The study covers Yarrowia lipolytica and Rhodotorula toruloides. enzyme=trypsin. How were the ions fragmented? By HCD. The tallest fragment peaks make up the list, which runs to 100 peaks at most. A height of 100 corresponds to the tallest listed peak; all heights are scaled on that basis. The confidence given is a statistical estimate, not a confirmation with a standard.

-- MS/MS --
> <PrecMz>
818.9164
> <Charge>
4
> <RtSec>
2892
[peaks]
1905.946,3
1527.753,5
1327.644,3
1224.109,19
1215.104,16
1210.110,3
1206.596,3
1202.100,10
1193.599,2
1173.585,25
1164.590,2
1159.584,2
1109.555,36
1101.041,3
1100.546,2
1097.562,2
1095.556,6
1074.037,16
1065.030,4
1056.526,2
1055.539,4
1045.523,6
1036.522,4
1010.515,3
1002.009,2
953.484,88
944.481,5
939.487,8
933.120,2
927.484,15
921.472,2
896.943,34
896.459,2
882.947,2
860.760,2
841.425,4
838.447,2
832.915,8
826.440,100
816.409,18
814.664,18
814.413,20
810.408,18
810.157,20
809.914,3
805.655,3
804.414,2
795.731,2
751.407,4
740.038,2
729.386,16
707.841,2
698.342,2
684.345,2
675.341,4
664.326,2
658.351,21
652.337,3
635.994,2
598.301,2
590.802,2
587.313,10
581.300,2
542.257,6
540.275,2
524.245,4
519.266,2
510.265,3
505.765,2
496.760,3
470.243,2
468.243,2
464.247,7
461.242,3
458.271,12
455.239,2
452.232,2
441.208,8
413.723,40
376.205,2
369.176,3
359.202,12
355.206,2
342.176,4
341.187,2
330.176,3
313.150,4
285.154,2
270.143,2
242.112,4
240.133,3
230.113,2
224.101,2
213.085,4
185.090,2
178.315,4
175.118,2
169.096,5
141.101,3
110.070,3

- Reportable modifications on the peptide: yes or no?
  No, none.

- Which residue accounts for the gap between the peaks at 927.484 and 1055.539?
  Here the gap is 128.055, a match for glutamine (Q) with its residue mass of 128.059.

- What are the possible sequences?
  PTRPEAVSTASTESLHQLPSGAQTPAAEVPSR, 0.99

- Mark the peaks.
  y_1 +R = 175.118 | y_3 +PS = 359.202 | y_4 +V = 458.271 | y_5 +E = 587.313 | y_6 +A = 658.351 | y_7 +A = 729.386 | y_8 +P = 826.440 | y_8++ = 413.723 | y_9 +T = 927.484 | y_9++ = 464.247 | y_10 +Q = 1055.539 | y_14++ = 684.345 | y_25+++ = 841.425 | b_3 +PTR = 355.206 | b_5 +PE = 581.300 | b_6 +A = 652.337 | b_7 +V = 751.407 | b_7++ = 376.205 | b_8 +S = 838.447 | b_9 +T = 939.487 | b_9++ = 470.243 | b_10 +A = 1010.515 | b_10++ = 505.765 | b_11 +S = 1097.562 | b_13 +TE = 1327.644 | b_13++ = 664.326 | b_14++ +S = 707.841 | b_15 +L = 1527.753 | b_16++ +H = 832.915 | b_17++ +Q = 896.943 | b_17+++ = 598.301 | b_18 +L = 1905.946 | b_18++ = 953.484 | b_18+++ = 635.994 | b_19++ +P = 1002.009 | b_20++ +S = 1045.523 | b_21++ +G = 1074.037 | b_22++ +A = 1109.555 | b_22+++ = 740.038 | b_23++ +Q = 1173.585 | b_24++ +T = 1224.109 | b_24+++ = 816.409 | y_3-NH3 = 342.176 | y_5-H2O++ = 285.154 | y_9-H2O++ = 455.239 | y_10-H2O++ = 519.266 | y_14-H2O++ = 675.341 | b_9-H2O = 921.472 | b_9-H2O++ = 461.242 | b_10-H2O++ = 496.760 | b_11-H2O++ = 540.275 | b_12-H2O++ = 590.802 | b_18-H2O++ = 944.481 | b_20-H2O++ = 1036.522 | b_21-H2O++ = 1065.030 | b_22-H2O++ = 1100.546 | b_22-NH3++ = 1101.041 | b_24-H2O++ = 1215.104 | p-H2O++++ = 814.413 | p-NH3++++ = 814.664 | internal PA-CO = 141.101 | internal PA = 169.096 | internal PS = 185.090 | internal PSG-H2O = 224.101 | internal QT = 230.113 | internal PAA = 240.133 | internal PSG = 242.112 | internal TPA = 270.143 | internal PSGA = 313.150 | internal PAAE = 369.176 | internal PSGAQ = 441.208 | internal PAAEV = 468.243 | internal PSGAQT = 542.257 | imm. H = 110.070

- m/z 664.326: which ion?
  m/z 664.326 = b_13++; the first 13 residues (PTRPEAVSTASTE), charge 2+.

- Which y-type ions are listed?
  y1, y3, y4, y5, y6, y7, y8, y9, y10, y14 and y25.

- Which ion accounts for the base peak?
  m/z 826.440 is y_8: the last 8 residues (PAAEVPSR), charge 1+.

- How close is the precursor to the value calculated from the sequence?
  Theoretical m/z 818.9181; mass error -2.1 ppm.